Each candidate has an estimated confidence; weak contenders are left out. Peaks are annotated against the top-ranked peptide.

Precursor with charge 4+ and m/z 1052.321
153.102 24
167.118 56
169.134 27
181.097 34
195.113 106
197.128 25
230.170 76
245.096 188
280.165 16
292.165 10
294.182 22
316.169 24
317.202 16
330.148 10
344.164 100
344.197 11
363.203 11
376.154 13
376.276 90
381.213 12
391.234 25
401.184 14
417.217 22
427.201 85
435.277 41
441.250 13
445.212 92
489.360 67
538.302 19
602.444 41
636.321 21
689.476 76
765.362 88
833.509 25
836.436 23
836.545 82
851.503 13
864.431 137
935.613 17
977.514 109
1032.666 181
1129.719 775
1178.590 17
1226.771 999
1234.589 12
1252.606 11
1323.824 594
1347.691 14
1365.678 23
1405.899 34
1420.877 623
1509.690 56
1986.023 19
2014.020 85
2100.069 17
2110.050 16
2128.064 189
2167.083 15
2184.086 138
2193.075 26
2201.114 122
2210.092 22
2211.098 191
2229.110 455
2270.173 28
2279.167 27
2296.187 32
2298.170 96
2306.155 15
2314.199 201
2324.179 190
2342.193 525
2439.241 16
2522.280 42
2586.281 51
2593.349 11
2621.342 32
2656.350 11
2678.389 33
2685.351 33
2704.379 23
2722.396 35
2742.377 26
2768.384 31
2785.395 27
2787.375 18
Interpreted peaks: 376.276 [y1]; 489.360 [y2]; 602.444 [y3]; 689.476 [y4]; 836.545 [y5]; 935.613 [y6]; 1032.666 [y7]; 1129.719 [y8]; 1226.771 [y9]; 1323.824 [y10]; 1420.877 [y11]; 317.202 [b1]; 636.321 [b3]; 765.362 [b4]; 864.431 [b5]; 977.514 [b6]; 1178.590 [b8]; 1509.690 [b11]; 2014.020 [b13]; 2128.064 [b14]; 2229.110 [b15]; 2342.193 [b16]; 2439.241 [b17]; 2586.281 [b18]; 2685.351 [b19]; 2110.050 [b14-H2O]; 2211.098 [b15-H2O]; 2324.179 [b16-H2O]; 2522.280 [b18-CH4SO]; 2621.342 [b19-CH4SO]; 2722.396 [b20-CH4SO]; 2768.384 [b20-H2O]; 836.436 [a5]; 1986.023 [a13]; 2100.069 [a14]; 2201.114 [a15]; 2314.199 [a16]; 167.118 [internal-PP-CO]; 169.134 [internal-PV-CO]; 195.113 [internal-PP]; 197.128 [internal-PV]; 245.096 [internal-PM(ox)]; 292.165 [internal-PPP]; 294.182 [internal-PPV]; 344.164 [internal-PM(ox)V]; 344.197 [internal-PVF]; 391.234 [internal-PPPV]; 441.250 [internal-PPVF]; 445.212 [internal-PM(ox)VT]; 538.302 [internal-PPPVF]; 230.170 [tag ion]
Candidate: (tmt)-STW(diox)EVISNSEDFK(tmt)NTIPM(ox)VTPPPPPVFSLLK(tmt) (prob. 0.45); else (tmt)-STW(diox)EVISNSEDFK(tmt)NTIP(ox)MVTPPPPPVFSLLK(tmt) (prob. 0.40)
Organism: Homo sapiens
Measured neutral mass: 4205.255 Da

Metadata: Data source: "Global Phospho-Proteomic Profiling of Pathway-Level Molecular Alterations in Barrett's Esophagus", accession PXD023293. Organism of origin: Homo sapiens. Experimental condition: material: esophageal biopsy; multiplexed: Barrett's esophagus, paired adjacent normal and non-Barrett's control biopsies. Protein cleavage by trypsin. Spectra were acquired on Q Exactive HF-X. Processing: isotope clusters collapsed and converted to charge 1; other peaks left as measured.